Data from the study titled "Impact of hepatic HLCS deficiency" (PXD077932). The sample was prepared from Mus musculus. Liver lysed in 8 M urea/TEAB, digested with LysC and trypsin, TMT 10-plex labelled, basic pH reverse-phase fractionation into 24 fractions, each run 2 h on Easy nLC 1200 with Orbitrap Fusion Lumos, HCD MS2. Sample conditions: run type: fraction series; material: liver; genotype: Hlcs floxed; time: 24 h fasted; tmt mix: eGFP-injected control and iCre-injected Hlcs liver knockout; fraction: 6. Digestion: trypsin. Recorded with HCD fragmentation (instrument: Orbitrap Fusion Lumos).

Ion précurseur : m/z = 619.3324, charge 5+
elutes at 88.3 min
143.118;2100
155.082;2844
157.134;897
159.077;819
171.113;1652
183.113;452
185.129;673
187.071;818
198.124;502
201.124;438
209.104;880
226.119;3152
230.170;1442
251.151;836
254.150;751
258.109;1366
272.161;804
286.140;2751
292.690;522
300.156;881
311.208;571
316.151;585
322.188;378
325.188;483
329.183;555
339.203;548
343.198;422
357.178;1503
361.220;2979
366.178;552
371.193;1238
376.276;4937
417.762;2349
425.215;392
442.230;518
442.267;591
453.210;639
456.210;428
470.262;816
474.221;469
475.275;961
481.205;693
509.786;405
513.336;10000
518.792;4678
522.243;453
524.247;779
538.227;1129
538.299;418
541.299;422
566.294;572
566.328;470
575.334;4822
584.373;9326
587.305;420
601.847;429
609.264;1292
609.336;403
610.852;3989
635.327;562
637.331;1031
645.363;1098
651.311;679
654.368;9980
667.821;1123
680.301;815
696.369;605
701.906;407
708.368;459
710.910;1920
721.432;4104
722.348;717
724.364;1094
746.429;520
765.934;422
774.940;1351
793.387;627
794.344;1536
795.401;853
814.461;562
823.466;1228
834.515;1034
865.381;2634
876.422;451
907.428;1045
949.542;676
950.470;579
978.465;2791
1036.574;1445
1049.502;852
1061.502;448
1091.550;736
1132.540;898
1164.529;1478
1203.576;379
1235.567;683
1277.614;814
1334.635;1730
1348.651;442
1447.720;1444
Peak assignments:
ion	m/z
y1	376.276
y2	513.336
y3	584.373
y3^2	292.690
y4	721.432
y4^2	361.220
y5	834.515
y5^2	417.762
y6	949.542
y6^2	475.275
y7	1036.574
y7^2	518.792
y8^2	575.334
y9^2	610.852
y10^2	654.368
y11^2	710.910
y12^2	746.429
y13^2	774.940
y14^2	823.466
b2	171.113
b3	286.140
b4	357.178
b5	470.262
b6	541.299
b14	1334.635
b14^2	667.821
b15	1447.720
b15^2	724.364
y7-H2O^2	509.786
y8-H2O^2	566.328
y9-H2O^2	601.847
y10-H2O^2	645.363
y11-H2O^2	701.906
y13-H2O^2	765.934
y14-H2O^2	814.461
b7-H2O	637.331
b8-H2O	708.368
a2	143.118
a4	329.183
a5	442.267
int(PG)	155.082
int(AL-CO)	157.134
int(SA)	159.077
int(LS-H2O)	183.113
int(AL)	185.129
int(AD)	187.071
int(LS)	201.124
int(HA)	209.104
int(PGA)	226.119
int(HL)	251.151
int(ALS-H2O)	254.150
int(ADA)	258.109
int(ALS)	272.161
int(DAL)	300.156
int(LSD)	316.151
int(LHA)	322.188
int(LPGA)	339.203
int(ALSA)	343.198
int(HLD)	366.178
int(ADAL)	371.193
int(SDLH)	453.210
int(HLDD)	481.205
tag ion	230.170
Plausible peptides:
  VADALANAAGHLDDLPGALSALSDLHAHK[TMT6plex] (prob. 99%)
PTMs: a TMT 6/10/11-plex tag on K29; Calculated mass: 3091.6254 Da; Mass error: +0.1 ppm; Intensity explained: 79%; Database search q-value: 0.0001; Precursor neutral mass: 3091.626 Da; Residues whose order the peaks leave open: V1-A2, N7-D14